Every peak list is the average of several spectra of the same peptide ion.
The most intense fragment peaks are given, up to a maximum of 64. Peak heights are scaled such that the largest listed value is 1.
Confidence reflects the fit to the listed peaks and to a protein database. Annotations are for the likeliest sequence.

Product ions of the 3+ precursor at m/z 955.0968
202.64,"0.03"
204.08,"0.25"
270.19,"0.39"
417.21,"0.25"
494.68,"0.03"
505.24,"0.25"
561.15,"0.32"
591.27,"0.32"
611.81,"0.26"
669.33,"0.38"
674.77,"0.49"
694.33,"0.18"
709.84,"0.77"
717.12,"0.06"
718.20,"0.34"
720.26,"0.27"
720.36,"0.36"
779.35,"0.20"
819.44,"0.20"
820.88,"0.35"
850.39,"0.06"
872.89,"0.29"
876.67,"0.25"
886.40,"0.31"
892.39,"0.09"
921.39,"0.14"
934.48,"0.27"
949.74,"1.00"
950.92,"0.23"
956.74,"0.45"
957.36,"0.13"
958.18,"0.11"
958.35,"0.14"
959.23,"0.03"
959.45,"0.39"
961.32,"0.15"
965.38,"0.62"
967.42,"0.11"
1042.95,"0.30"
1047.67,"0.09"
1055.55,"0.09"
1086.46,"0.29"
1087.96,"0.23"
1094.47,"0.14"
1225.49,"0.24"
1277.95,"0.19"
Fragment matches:
* 270.19 = b2
* 417.21 = y4
* 591.27 = y6
* 709.84 = b14-H2O++
* 779.35 = y8
* 850.39 = y9
* 934.48 = b9
* 965.38 = y19++
* 1042.95 = b20++
* 1086.46 = b21++
* 1094.47 = y11
* 1225.49 = y12
Interpretation: LRPGQPDAVQDASTSDMEDASTSSGGQR (very likely, 90%)
PTMs: none | Elemental formula: C112H183N37O49S | Calculated mass: 2862.2686 Da | Share of listed intensity explained: 32% | Residues whose order the peaks leave open: L1-R2, P3-V9, Q10-D16, E18-D19, G25-R28

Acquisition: The analysed material came from Zea mays. Fragmentation mode: CID.